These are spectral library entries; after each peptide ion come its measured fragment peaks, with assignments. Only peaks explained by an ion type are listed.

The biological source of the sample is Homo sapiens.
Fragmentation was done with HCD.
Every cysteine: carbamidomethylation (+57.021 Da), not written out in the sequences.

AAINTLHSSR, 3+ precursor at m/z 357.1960
110.071	20	immonium H
115.087	47	a2
143.082	25	b2
157.134	37	internal-AI-28
175.119	15	y1
185.128	8	internal-AI
188.103	9	internal-NT-28
198.087	9	internal-NT-18
216.099	14	internal-NT
228.134	16	internal-IN
243.624	28	y4^2
262.151	10	y2
300.166	14	y5^2
311.170	11	internal-INT-18
329.183	18	internal-INT
341.687	7	y6-18^2
349.183	52	y3
350.691	14	y6^2
398.707	11	y7-18^2
399.202	27	y7-17^2
407.712	52	y7^2
455.744	8	y8-17^2
464.253	19	y8^2
468.229	8	y4-18
469.217	8	y4-17
486.242	100	y4
599.326	51	y5
700.373	48	y6
796.404	8	y7-18
797.394	11	y7-17
814.415	57	y7
ID confidence: 99%

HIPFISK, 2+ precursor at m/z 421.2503
110.072	38	immonium H
120.081	5	immonium F
129.102	13	y1-18
130.086	8	y1-17
147.113	10	y1
201.123	2	internal-IS
216.134	7	y2-18
217.134	16	internal-PF-28
223.155	100	a2
234.145	23	y2
245.129	43	internal-PF
251.150	54	b2
329.219	1	y3-18
347.229	14	y3
348.193	2	internal-FIS
358.213	16	internal-IPF
445.244	7	internal-PFIS
467.276	1	a4
471.296	1	internal-IPFI
494.297	5	y4
495.270	11	b4
573.340	4	y5-18
591.350	51	y5
608.355	2	b5
704.434	5	y6
ID confidence: 99%

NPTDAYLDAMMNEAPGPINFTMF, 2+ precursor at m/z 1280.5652
205.101	9	internal-TM-28
233.096	9	internal-TM
262.119	12	internal-NF
297.128	9	y2
314.135	9	internal-PTD
325.188	9	internal-PIN
365.219	22	internal-PGPI
385.172	9	internal-PTDA
428.179	8	b4
479.262	19	internal-PGPIN
482.187	8	b5-17
499.216	17	b5
548.237	8	internal-PTDAY
626.331	32	internal-PGPINF
634.281	7	a6
645.252	9	b6-17
662.277	14	b6
758.335	7	b7-17
775.364	9	b7
869.426	7	y7
890.390	13	b8
961.429	17	b9
1006.477	8	y9-17
1023.498	100	y9
1092.468	12	b10
1094.545	12	y10
1537.638	8	b14
ID confidence: 99%

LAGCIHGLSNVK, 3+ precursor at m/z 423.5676
110.072	63	immonium H
129.103	71	y1-18
130.087	65	y1-17
133.044	58	immonium C(cam)
147.114	95	y1
157.135	100	a2
185.130	35	b2
218.061	45	internal-GC
246.183	18	y2
251.152	12	internal-IH
289.098	54	internal-AGC
377.716	56	y7^2
434.260	14	y8^2
447.260	24	y4
468.205	13	internal-GCIH
542.785	42	y10^2
578.305	46	y11^2
617.365	76	y6
754.425	69	y7
867.510	13	y8
ID confidence: 99%

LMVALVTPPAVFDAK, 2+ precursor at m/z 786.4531
120.082	5	immonium F
171.114	7	internal-VA
185.129	6	internal-AL
201.125	4	y2-17
217.138	24	a2
231.118	5	internal-MV
245.133	45	b2
284.198	20	internal-VAL
302.155	13	internal-MVA
333.177	4	y3
344.202	26	b3
365.220	7	internal-PPAV
383.267	5	internal-VALV
387.244	11	a4
415.240	33	b4
480.247	13	y4
500.332	8	a5
528.325	22	b5
747.408	9	y7
826.446	6	y8-18
844.460	100	y8
945.509	74	y9
1044.574	33	y10
1157.661	15	y11
1228.698	10	y12
ID confidence: 99%

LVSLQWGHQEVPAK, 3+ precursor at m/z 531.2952
101.072	18	immonium Q
110.072	13	immonium H
129.103	26	y1-18
130.087	18	y1-17
147.114	31	y1
169.098	8	internal-PA
185.166	100	a2
187.109	7	internal-VS
195.089	9	internal-GH
200.141	7	y2-18
201.125	24	y2-17
213.161	23	b2
218.151	15	y2
242.151	6	internal-LQ
315.204	55	y3
329.183	9	internal-SLQ
414.274	7	y4
581.297	7	b10-17^2
581.794	12	y10-17^2
690.361	10	y12^2
690.862	13	y12^2 isotope
865.457	10	y8
1051.537	8	y9
ID confidence: 99%